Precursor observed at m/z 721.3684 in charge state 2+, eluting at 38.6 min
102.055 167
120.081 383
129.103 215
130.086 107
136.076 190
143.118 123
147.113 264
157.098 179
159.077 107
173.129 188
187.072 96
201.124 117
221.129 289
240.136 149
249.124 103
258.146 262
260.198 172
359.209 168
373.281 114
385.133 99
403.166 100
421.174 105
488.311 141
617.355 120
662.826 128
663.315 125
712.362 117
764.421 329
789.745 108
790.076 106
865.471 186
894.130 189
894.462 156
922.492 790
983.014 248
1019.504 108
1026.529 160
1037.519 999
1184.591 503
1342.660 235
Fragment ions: y1 +K = 147.113, y2 +L = 260.198, y3 +I = 373.281, y4 +D = 488.311, y5 +E = 617.355, y6 +F = 764.421, y7 +T = 865.471, y8 +G = 922.492, y9 +D = 1037.519, y10 +F = 1184.591, y12 +GT = 1342.660, b2 +VG = 157.098, b3 +T = 258.146, y1-NH3 = 130.086, y9-H2O = 1019.504, y12-H2O++ = 662.826, y12-NH3++ = 663.315, b3-H2O = 240.136, a2 = 129.103, precursor-H2O++ = 712.362, int GT = 159.077, int TF-CO = 221.129, int TF = 249.124, int GTFD = 421.174, imm E = 102.055, imm F = 120.081
Rank 1: VGTFDGTFEDILK - very high
Formula: C66H100N14O22
Monoisotopic mass: 1440.7137 Da
Error: +6.0 ppm
Intensity explained: 76%
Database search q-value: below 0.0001
Organism: Methanococcus maripaludis
Neutral mass: 1440.722 Da

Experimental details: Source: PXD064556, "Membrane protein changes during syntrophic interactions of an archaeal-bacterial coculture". Species listed for the study: Nitratidesulfovibrio vulgaris str. Hildenborough and Methanococcus maripaludis S2. Conditions of this sample: material: whole cells; medium: CCMA medium, anaerobic, 37 °C; time: stationary phase. Digestion of the proteins employed trypsin. Instrument used: Orbitrap Exploris 480. Fragmentation used: HCD.